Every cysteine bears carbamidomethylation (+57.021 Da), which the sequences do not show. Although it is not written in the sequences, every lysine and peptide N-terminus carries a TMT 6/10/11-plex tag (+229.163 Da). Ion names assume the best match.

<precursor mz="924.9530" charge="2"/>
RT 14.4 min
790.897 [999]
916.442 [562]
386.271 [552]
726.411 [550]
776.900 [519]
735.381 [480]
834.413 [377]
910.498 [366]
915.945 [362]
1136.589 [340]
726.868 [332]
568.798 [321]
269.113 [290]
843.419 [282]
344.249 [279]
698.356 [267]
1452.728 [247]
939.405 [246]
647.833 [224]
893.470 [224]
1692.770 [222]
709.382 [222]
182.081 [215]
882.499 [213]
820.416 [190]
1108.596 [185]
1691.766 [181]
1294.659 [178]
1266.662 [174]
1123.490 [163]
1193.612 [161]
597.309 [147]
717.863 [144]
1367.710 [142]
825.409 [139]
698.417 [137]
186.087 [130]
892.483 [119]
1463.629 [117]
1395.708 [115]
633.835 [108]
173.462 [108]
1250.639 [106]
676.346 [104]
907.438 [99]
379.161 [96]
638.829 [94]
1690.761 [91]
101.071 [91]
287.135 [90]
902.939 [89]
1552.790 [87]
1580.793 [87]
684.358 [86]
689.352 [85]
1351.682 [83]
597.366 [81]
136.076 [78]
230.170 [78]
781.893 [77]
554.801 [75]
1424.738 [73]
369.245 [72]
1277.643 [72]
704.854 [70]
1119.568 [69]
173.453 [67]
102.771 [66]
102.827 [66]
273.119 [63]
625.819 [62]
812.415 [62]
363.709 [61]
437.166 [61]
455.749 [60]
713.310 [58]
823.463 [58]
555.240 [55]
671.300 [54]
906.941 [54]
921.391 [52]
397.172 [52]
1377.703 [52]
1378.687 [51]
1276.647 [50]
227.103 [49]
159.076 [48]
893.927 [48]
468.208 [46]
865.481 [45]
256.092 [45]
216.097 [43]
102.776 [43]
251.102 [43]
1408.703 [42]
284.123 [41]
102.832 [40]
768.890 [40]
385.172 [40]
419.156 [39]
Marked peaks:
mz,ion
182.081,y1 +Y
269.113,y2 +S
397.172,y3 +Q
555.240,y5 +TG
713.310,y7 +GT
939.405,y9 +PE
1123.490,y11 +PS
1463.629,y15
386.271,b1 +R
597.366,b4 +PGG
726.411,b5 +E
823.463,b6 +P
910.498,b7 +S
1136.589,b9 +PE
568.798,b9++
1193.612,b10 +G
597.309,b10++
1294.659,b11 +T
647.833,b11++
1395.708,b12 +T
698.356,b12++
1452.728,b13 +G
726.868,b13++
1580.793,b14 +Q
790.897,b14++
834.413,b15++ +S
251.102,y2-H2O
379.161,y3-H2O
437.166,y4-NH3
921.391,y9-H2O
709.382,b5-NH3
892.483,b7-H2O
893.470,b7-NH3
1119.568,b9-NH3
1276.647,b11-H2O
1277.643,b11-NH3
638.829,b11-H2O++
1377.703,b12-H2O
1378.687,b12-NH3
689.352,b12-H2O++
717.863,b13-H2O++
781.893,b14-H2O++
825.409,b15-H2O++
698.417,a5
882.499,a7
1108.596,a9
1266.662,a11
1367.710,a12
1424.738,a13
1552.790,a14
915.945,precursor-H2O++
916.442,precursor-NH3++
159.076,int(GT)
186.087,int(GQ)
216.097,int(QS)
227.103,int(EP)
273.119,int(GQS)
284.123,int(GEP)
287.135,int(TGQ)
385.172,int(PEGT)
468.208,int(PSPEG)
101.071,immonium Q
136.076,immonium Y
230.170,intact tag
Putative peptide: RPGGEPSPEGTTGQSY
Confidence in the match: near certain, 99%
Not ruled out: n/a
Mods: only the fixed ones; Mass error: +3.3 ppm; Explained intensity: 73%; Cleavages seen: 12 of 15; From protein: Fibronectin (FN1, P02751); Position in protein: 2426-2441; Stretches of unproven order: P2-G4, P8-E9

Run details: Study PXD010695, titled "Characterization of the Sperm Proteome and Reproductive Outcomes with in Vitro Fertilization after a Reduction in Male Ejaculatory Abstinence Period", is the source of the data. The origin of the sample is Homo sapiens. The sample: material: sperm from semen; clinical group: normal. Digest: trypsin. The mass spectrometer used was Orbitrap Fusion, with HCD as the fragmentation method.